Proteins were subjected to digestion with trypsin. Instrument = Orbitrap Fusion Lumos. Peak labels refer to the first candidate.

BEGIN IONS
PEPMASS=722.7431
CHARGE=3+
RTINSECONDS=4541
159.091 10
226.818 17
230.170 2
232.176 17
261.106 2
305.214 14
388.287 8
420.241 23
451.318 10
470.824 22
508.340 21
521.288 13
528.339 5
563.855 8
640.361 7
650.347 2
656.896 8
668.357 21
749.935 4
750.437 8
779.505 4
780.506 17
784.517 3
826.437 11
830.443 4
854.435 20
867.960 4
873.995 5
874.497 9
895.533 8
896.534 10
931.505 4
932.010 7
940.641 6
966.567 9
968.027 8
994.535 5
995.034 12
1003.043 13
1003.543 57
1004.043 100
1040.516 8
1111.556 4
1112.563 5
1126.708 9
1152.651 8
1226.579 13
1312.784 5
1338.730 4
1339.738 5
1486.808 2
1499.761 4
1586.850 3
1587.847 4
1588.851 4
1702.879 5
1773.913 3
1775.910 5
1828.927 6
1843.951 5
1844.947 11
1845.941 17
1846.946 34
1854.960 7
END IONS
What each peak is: 451.318 = y1 +K(+304.21); 508.340 = y2 +G; 940.641 = y3 +K(+304.21); 470.824 = y3^2; 528.339 = y4^2 +D; 1126.708 = y5 +A; 563.855 = y5^2; 1312.784 = y6 +W; 656.896 = y6^2; 749.935 = y7^2 +W; 873.995 = y9^2 +TF; 420.241 = b1 +(+304.21)-D; 521.288 = b2 +T; 668.357 = b3 +F; 854.435 = b4 +W; 1040.516 = b5 +W; 1111.556 = b6 +A; 1226.579 = b7 +D; 650.347 = b3-H2O; 640.361 = a3; 826.437 = a4; 159.091 = Imm-W; 305.214 = cleaved tag; 874.497 = y9^2 isotope; 1112.563 = b6 isotope
Top hit: (+304.21)-DTFWWADK(+304.21)GK(+304.21) - near certain
Chemical formula: C84[13C]21H155N17[15N]6O25 | Theoretical neutral mass: 2165.2091 Da | Matched intensity: 37% | Order not fixed by the main ion series: none